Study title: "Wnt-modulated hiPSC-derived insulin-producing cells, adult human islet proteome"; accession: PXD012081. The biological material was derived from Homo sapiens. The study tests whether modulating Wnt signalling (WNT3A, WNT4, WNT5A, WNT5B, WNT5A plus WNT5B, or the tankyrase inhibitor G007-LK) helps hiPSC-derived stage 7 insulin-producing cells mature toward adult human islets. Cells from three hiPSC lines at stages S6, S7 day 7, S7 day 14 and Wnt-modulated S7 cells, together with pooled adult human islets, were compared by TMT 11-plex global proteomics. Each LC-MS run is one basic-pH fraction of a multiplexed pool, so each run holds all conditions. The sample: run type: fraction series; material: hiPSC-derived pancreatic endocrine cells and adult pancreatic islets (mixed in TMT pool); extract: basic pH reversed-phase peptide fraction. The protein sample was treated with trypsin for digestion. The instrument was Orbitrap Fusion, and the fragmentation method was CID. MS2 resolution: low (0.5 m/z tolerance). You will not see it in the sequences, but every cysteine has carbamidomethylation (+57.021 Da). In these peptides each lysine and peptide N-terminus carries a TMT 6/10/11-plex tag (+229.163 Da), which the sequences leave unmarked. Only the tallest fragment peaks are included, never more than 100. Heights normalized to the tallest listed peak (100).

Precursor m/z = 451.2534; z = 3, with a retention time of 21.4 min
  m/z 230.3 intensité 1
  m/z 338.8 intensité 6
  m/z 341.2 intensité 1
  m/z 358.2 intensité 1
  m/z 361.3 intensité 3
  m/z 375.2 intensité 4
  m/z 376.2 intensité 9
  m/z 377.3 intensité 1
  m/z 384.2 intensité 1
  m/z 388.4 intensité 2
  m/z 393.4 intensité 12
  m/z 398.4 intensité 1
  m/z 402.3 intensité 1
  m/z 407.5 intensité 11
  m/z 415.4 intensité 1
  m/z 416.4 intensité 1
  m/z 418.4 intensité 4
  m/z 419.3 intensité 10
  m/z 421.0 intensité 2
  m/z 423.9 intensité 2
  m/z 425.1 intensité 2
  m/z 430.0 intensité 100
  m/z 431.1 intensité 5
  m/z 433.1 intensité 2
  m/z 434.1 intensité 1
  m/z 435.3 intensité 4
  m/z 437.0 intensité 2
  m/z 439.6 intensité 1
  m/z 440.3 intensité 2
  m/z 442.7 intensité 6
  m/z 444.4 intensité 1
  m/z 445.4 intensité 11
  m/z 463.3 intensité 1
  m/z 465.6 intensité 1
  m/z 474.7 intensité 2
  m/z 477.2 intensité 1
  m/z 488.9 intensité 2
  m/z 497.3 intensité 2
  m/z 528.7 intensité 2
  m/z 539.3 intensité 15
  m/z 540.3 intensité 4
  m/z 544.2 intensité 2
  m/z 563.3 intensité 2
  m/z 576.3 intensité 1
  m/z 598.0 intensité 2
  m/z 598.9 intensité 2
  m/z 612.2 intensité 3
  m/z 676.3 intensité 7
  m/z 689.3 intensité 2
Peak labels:
- y1, 376.2
- y1 isotope, 377.3
- b5++, 407.5
- parent-H2O+++, 445.4
- y2, 539.3
- y2 isotope, 540.3
- b3, 563.3
Peptide call: EGM(ox)LHYK
Chance of being right: 99%
Formula: C55[13C]8H100N12[15N]2O16S; Monoisotopic mass: 1350.7372 Da; Precursor error: +0.9 ppm; Backbone bonds with an ion: 3 of 6; Order not fixed by the main ion series: E1-M3, L4-H5